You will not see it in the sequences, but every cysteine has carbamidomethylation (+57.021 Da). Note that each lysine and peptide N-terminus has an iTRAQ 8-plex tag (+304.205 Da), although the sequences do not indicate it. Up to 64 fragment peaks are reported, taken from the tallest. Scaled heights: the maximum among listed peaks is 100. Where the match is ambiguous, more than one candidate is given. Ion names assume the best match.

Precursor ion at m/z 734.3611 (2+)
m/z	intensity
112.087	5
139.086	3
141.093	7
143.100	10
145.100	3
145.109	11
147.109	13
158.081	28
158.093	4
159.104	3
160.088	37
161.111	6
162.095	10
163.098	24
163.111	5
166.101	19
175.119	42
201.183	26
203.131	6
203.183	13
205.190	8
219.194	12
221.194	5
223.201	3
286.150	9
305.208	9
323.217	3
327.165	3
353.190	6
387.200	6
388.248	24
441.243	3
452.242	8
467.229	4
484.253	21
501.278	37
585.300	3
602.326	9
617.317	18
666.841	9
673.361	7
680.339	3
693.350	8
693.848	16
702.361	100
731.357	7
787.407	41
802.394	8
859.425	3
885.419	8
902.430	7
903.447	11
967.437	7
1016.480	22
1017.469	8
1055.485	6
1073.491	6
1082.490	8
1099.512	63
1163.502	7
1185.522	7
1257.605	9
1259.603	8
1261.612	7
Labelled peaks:
immonium R-NH3 112.09
y1-NH3 158.09
y1 175.12
y2-NH3 286.15
int. PTQ 327.17
y3-NH3 387.20
b1 452.24
y4-NH3 484.25
y4 501.28
y5-NH3 585.30
y5 602.33
b3-CH4SO 617.32
y6 673.36
precursor-CH4SO 2+ 702.36
b4-CH4SO 731.36
y7 787.41
b5-CH4SO 802.39
y8 902.43
b6-CH4SO 903.45
b6 967.44
y9 1016.48
Peptide candidates:
1. M[Oxidation]NDNATPTQR, 0.99
Modified residues: oxidation on M1
Monoisotopic mass: 1466.7090 Da
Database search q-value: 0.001
From protein: Type II toxin-antitoxin system CcdA family antitoxin (MAE_39850, B0JQT8)
Residues: 1-10
Organism: Microcystis aeruginosa

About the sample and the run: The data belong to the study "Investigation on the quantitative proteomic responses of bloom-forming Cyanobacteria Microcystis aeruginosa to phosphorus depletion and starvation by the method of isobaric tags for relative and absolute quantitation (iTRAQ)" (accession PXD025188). Sample from Microcystis aeruginosa. Conditions of this sample: strain: FACHB-905; material: cells; medium: BG-11 with varied phosphorus; time: 7 days; mixed conditions: phosphorus 5.4 mg/L (2 replicates), 0.054 mg/L (3 replicates), 0 mg/L (3 replicates); fraction: SCX fraction 6. The digestion used trypsin. Spectra were acquired by HCD fragmentation; the instrument was Q Exactive HF.